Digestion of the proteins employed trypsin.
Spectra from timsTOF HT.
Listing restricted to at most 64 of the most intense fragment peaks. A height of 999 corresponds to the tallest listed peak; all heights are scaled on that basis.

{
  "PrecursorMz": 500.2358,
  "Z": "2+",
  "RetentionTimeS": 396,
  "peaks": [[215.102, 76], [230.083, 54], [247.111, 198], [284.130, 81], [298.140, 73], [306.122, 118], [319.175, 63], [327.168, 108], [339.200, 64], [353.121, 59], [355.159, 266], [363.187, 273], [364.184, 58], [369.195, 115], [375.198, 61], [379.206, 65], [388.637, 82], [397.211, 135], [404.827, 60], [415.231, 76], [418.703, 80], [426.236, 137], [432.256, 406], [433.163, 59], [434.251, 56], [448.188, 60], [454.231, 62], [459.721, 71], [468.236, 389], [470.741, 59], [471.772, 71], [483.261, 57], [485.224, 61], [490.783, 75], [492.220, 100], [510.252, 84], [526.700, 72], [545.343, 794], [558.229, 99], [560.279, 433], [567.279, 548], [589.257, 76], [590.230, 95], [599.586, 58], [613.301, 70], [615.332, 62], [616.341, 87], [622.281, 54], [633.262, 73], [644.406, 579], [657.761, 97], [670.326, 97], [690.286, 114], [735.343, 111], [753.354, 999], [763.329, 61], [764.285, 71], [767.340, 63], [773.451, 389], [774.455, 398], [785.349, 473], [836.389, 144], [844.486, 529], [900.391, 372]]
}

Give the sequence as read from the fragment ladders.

The precursor m/z of 500.2358 at charge 2+ translates to a neutral mass of 998.457 Da.

Series: y; read from: C-terminus; start: water plus a proton (19.018):
y(n) 363.187: +344.169 = residues left unassigned
y(n) 510.252: +147.065 = F
y(n) 567.279: +57.027 = G
y(n) 753.354: +186.075 = W
y(n) 900.391: +147.037 = M(+15.99)
Interval from the last y ion to the full peptide (MH+): 99.07 = V

Result: VM[Oxidation]WGF[344.169], incomplete where a mass is shown.

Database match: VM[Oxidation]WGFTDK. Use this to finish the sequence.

TDK accounts for the 344.169 gap (calc. 344.170).
Calculated mass 998.453 Da; observed 998.457 Da.

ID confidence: almost certain
Peak annotations: [(247.111, "b2"), (363.187, "y3"), (369.195, "b3-CH4SO"), (468.236, "parent-CH4SO²⁺"), (492.220, "internal WGFT"), (510.252, "y4"), (567.279, "y5"), (735.343, "y6-H2O"), (753.354, "y6"), (836.389, "y7-CH4SO"), (900.391, "y7")]